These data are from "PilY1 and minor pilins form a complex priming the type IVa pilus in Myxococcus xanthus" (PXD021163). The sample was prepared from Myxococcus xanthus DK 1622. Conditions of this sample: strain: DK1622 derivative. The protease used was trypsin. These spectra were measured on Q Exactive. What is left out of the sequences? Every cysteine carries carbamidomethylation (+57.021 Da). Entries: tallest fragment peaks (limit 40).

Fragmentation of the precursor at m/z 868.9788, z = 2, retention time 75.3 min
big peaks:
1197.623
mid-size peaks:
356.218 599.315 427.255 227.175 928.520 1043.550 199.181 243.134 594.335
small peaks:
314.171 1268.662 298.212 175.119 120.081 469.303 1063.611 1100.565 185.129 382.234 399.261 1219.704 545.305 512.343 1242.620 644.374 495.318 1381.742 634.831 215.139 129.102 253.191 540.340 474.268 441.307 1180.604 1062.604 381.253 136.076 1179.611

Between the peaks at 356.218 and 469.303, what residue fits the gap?
The gap amounts to 113.085; the matching residue is leucine or isoleucine (L/I) at residue mass 113.084.

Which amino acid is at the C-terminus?
Arginine, i.e. R.

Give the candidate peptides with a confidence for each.
LLELAPGDGQVVAGLER 99%

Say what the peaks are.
{"y1": 175.119, "internal-LA": 185.129, "a2": 199.181, "internal-LE-CO": 215.139, "b2": 227.175, "internal-LE": 243.134, "internal-ELA": 314.171, "b3": 356.218, "internal-LELA": 427.255, "a4": 441.307, "b4": 469.303, "y4": 474.268, "a5": 512.343, "b5": 540.340, "y5": 545.305, "y12²⁺": 599.315, "y13²⁺": 634.831, "y6": 644.374, "y9": 928.520, "y10": 1043.550, "y11": 1100.565, "y12-H2O": 1179.611, "y12-NH3": 1180.604, "y12": 1197.623, "y13": 1268.662, "y14": 1381.742}

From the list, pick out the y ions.
y1, y4, y5, y6, y9, y10, y11, y12, y13 and y14.

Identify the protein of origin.
Adventurous gliding motility protein AgmK (agmK, Q1D2V1), residues 1350 to 1366.

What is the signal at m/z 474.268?
m/z 474.268 corresponds to y4, i.e. the last 4 residues (GLER), charge 1+.